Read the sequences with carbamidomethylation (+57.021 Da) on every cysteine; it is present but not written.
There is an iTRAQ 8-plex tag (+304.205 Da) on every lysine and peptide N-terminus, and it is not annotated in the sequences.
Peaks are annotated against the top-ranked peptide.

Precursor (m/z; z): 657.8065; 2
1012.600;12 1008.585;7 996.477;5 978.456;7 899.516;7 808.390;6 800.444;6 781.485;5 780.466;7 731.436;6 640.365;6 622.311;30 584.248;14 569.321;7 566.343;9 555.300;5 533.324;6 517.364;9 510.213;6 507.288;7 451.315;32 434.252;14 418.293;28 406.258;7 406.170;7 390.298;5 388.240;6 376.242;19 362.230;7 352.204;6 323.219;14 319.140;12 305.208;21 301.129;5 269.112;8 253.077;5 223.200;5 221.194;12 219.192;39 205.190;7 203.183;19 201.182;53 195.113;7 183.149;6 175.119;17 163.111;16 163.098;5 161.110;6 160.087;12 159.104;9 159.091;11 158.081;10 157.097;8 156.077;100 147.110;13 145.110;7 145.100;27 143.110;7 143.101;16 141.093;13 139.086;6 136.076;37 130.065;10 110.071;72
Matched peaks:
- y1, 156.077
- y2, 319.140
- y3, 406.170
- b1, 376.242
- b2, 507.288
- b3, 622.311
- b4, 808.390
- b6, 996.477
- y2-H2O, 301.129
- b6-H2O, 978.456
- imm. H, 110.071
- imm. Y, 136.076
- imm. W, 159.091
Hits:
1. AMDWTSYH (confidence 0.99)
Modified residues: only the fixed ones; Chemical formula: C52[13C]7H83N14[15N]O17S; Mass error: -2.5 ppm; Explained intensity: 35%; Backbone bonds with an ion: 7 of 7; Source protein: Zinc carboxypeptidase A 1 (C7M84_024972, A0A423TZK7); Location: 116-123

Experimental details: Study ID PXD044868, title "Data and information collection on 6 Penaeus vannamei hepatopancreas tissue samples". Origin (species): Penaeus vannamei. Enzyme used for proteolysis: trypsin. Spectra were acquired on Q Exactive HF.